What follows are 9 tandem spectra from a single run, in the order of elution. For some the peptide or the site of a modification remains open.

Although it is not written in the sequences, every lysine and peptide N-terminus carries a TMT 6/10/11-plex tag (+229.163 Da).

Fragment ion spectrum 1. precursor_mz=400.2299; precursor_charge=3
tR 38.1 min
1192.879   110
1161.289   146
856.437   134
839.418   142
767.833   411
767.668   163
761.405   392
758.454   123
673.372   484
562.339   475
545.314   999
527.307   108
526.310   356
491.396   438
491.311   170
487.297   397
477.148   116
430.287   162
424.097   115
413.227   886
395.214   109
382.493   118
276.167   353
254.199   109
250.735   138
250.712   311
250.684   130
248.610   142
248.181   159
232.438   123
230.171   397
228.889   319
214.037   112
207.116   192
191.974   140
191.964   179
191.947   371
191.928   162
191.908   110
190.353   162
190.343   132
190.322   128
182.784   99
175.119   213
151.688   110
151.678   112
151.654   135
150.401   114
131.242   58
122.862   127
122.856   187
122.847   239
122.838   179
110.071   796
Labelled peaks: 175.119 [y1 +R] | 276.167 [y2 +T] | 413.227 [y3 +H] | 207.116 [y3^2+] | 526.310 [y4 +L] | 430.287 [b2 +LS] | 545.314 [b3 +D] | 673.372 [b4 +Q] | 395.214 [y3-H2O] | 527.307 [b3-H2O] | 110.071 [imm. H] | 230.171 [intact tag]
Putative peptide: LSDQLHTR (prob. 0.99)
Chemical formula: C48[13C]4H88N15[15N]O16
Measured neutral mass: 1197.668 Da

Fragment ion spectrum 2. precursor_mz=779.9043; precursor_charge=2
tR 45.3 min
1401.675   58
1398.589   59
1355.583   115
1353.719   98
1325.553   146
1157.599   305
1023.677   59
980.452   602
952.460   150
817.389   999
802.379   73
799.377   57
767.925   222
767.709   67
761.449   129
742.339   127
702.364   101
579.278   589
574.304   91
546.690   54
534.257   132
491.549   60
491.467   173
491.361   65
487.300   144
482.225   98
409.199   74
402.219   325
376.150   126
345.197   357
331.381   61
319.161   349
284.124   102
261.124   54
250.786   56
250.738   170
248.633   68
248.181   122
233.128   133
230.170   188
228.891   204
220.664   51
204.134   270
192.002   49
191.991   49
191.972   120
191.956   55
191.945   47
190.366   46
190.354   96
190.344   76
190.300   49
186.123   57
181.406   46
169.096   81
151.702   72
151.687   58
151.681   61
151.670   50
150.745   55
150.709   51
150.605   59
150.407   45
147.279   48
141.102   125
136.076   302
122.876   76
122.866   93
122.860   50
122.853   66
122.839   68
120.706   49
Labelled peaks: no ion series assigned
Putative peptide: no reliable match
Measured neutral mass: 1557.794 Da

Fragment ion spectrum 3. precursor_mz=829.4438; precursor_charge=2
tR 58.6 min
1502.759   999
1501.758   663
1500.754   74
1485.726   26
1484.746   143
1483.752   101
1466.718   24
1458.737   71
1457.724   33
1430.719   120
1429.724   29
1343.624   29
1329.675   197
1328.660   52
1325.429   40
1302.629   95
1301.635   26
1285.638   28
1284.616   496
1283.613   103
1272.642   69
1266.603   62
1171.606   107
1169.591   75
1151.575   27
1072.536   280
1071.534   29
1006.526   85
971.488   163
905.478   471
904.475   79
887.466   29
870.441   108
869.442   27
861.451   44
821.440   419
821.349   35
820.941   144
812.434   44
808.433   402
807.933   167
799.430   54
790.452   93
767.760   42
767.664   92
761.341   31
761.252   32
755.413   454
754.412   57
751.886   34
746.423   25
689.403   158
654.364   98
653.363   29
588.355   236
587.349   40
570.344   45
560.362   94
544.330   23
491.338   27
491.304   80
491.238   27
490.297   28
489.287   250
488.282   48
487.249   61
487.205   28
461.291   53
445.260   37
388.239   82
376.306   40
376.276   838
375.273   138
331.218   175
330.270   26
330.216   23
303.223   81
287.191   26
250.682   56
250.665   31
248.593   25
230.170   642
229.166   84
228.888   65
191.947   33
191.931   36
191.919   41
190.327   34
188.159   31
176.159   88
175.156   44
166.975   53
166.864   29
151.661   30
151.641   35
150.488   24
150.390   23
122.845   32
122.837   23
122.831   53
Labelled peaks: no ion series assigned
Putative peptide: unknown
Measured neutral mass: 1656.873 Da

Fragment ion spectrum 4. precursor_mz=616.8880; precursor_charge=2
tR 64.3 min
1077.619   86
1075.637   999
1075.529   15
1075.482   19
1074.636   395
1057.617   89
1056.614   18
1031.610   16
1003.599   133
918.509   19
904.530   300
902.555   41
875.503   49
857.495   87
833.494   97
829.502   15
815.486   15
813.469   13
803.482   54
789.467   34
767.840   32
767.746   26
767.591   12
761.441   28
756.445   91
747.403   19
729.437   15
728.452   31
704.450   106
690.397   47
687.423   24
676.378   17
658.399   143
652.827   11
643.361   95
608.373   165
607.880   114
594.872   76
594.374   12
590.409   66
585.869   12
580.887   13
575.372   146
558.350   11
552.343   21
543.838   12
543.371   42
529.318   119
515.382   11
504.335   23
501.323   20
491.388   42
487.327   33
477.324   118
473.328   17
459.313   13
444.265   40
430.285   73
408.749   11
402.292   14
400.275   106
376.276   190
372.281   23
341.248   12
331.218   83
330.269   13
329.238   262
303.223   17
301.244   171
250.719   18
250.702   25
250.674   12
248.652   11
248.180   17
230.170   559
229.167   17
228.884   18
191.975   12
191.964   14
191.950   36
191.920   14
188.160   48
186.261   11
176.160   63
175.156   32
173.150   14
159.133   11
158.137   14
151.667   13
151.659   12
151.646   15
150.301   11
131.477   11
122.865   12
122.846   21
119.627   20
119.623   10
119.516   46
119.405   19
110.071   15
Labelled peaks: 376.276 [y1 +K] | 477.324 [y2 +T] | 590.409 [y3 +L] | 704.450 [y4 +N] | 833.494 [y5 +E] | 904.530 [y6 +A] | 329.238 [b1 +V] | 400.275 [b2 +A] | 529.318 [b3 +E] | 643.361 [b4 +N] | 756.445 [b5 +L] | 857.495 [b6 +T] | 459.313 [y2-H2O] | 687.423 [y4-NH3] | 815.486 [y5-H2O] | 301.244 [a1] | 372.281 [a2] | 501.323 [a3] | 728.452 [a5] | 829.502 [a6] | 607.880 [parent-H2O^2+] | 608.373 [parent-NH3^2+] | 230.170 [intact tag]
Putative peptide: VAENLTK (prob. 0.90)
Chemical formula: C49[13C]8H99N11[15N]2O16
Taxon: Lacticaseibacillus rhamnosus
Measured neutral mass: 1231.761 Da

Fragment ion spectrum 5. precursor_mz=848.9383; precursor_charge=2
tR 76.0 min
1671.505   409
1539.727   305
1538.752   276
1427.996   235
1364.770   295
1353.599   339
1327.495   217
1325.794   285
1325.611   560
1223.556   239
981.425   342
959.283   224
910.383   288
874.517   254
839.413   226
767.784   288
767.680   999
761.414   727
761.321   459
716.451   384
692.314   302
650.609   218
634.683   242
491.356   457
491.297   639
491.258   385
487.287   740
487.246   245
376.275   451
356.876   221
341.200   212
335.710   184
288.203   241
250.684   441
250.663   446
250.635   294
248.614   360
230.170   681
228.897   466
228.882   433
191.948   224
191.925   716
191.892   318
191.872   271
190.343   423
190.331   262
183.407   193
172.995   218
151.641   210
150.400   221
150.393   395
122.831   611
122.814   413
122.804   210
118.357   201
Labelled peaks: 376.275 [y1 +K] | 716.451 [y5] | 874.517 [y7 +SA] | 692.314 [b4] | 910.383 [b6 +MS] | 981.425 [b7 +A] | 230.170 [intact tag]
Putative peptide: EMSDMSAPSGVK (prob. 0.80); alternatively something unlisted (prob. 0.20)
Measured neutral mass: 1695.862 Da

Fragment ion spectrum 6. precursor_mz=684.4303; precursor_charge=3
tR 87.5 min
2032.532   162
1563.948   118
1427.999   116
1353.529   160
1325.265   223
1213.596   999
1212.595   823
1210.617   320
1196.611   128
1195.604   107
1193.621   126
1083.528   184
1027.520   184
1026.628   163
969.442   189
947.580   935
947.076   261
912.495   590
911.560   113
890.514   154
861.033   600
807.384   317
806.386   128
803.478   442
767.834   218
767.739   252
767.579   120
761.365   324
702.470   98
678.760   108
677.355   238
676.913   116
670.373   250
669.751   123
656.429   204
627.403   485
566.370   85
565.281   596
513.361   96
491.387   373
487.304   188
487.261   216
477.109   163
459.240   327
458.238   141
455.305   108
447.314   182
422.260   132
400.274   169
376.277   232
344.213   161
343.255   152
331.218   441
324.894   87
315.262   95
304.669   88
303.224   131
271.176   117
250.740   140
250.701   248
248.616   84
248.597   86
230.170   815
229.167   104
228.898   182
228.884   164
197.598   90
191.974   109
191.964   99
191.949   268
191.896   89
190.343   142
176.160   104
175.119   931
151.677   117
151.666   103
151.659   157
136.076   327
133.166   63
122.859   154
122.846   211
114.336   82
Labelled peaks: 376.277 [y1 +K] | 447.314 [y2 +A] | 702.470 [y5 +AAI] | 861.033 [y15^2+] | 331.218 [b1 +T] | 455.305 [b6^2+] | 303.224 [a1] | 400.274 [a2] | 513.361 [a3] | 678.760 [parent-NH3^3+] | 230.170 [intact tag]
Putative peptide: TPLIVRPQAGSAAIAK (prob. 0.40); alternatively something unlisted (prob. 0.60)
Measured neutral mass: 2050.269 Da

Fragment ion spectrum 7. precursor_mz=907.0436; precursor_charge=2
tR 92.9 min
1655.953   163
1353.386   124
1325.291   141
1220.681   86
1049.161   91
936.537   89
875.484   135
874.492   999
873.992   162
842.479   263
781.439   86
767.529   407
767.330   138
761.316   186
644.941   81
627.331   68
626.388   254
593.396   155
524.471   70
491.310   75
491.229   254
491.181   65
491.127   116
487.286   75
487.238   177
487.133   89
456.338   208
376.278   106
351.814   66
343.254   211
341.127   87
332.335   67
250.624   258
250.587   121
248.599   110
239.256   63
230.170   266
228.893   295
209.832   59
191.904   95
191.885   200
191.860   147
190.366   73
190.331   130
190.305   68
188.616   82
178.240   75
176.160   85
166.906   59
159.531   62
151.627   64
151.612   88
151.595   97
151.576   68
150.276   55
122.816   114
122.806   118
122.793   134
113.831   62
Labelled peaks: 376.278 [y1 +K] | 936.537 [y6] | 1220.681 [y9 +GQV] | 343.254 [b1 +L] | 456.338 [b2 +L] | 593.396 [b3 +H] | 230.170 [intact tag]
Putative peptide: LLHGQVATTWTK (prob. 0.70); alternatively something unlisted (prob. 0.30)
Measured neutral mass: 1812.073 Da

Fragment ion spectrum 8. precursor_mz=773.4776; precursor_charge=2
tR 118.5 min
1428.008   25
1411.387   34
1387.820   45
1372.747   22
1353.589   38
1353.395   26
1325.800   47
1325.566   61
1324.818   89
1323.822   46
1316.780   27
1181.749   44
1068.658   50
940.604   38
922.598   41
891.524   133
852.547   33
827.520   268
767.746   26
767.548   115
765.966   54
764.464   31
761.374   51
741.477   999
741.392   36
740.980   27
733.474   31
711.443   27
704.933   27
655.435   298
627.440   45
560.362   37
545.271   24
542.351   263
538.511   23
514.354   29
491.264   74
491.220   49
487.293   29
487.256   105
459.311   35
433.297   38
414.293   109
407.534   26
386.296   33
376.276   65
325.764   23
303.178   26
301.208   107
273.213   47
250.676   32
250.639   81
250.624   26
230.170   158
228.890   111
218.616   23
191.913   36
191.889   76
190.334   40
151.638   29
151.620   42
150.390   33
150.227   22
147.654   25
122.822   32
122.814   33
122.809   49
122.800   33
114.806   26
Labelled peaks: 376.276 [y1 +K] | 891.524 [y6] | 301.208 [b1 +A] | 414.293 [b2 +I] | 542.351 [b3 +Q] | 655.435 [b4 +L] | 922.598 [b7 +PGL] | 459.311 [y2-CH4SO] | 560.362 [y3-CH4SO] | 827.520 [y6-CH4SO] | 940.604 [y7-CH4SO] | 1068.658 [y8-CH4SO] | 1181.749 [y9-CH4SO] | 273.213 [a1] | 386.296 [a2] | 514.354 [a3] | 627.440 [a4] | 741.477 [parent-CH4SO^2+] | 764.464 [parent-H2O^2+] | 230.170 [intact tag]
Putative peptide: AIQLPGLTM(ox)K (prob. 0.75); alternatively something unlisted (prob. 0.25)
Measured neutral mass: 1544.941 Da

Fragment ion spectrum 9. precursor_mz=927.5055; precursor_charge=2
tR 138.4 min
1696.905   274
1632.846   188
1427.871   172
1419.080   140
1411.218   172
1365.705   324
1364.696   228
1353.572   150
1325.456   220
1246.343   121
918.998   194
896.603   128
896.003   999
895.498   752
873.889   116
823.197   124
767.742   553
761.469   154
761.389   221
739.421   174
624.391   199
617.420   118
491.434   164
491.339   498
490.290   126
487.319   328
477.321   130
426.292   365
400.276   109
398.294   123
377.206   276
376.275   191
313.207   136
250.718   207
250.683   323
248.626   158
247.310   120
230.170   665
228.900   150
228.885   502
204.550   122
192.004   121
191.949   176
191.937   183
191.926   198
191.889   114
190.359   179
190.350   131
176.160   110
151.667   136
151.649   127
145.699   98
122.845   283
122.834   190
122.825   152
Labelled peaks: 376.275 [y1 +K] | 477.321 [y2 +T] | 624.391 [y3 +F] | 739.421 [y4 +D] | 1364.696 [y9] | 377.206 [b1 +M(ox)] | 490.290 [b2 +I] | 426.292 [b2-CH4SO] | 895.498 [parent-CH4SO^2+] | 230.170 [intact tag] | 896.003 [parent-CH4SO^2+ iso1] | 1365.705 [y9 iso1]
Putative peptide: M(ox)IPLNWDDFTK (prob. 0.75); alternatively something unlisted (prob. 0.25)
Measured neutral mass: 1852.996 Da

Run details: The sample was sourced from Lacticaseibacillus rhamnosus. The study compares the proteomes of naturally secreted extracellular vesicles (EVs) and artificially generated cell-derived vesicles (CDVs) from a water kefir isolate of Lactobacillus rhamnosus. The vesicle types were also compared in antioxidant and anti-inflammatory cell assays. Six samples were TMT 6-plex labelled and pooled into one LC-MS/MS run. The sample: strain: BS-Pro-8 (KCTC 15876BP); material: bacterial vesicles (extracellular vesicles and cell-derived vesicles, pooled); method: TMT 6-plex, nano-LC C18, Orbitrap Exploris 480; tmt channels: extracellular vesicles and cell-derived vesicles. Proteins were proteolysed with trypsin. Fragmentation by HCD.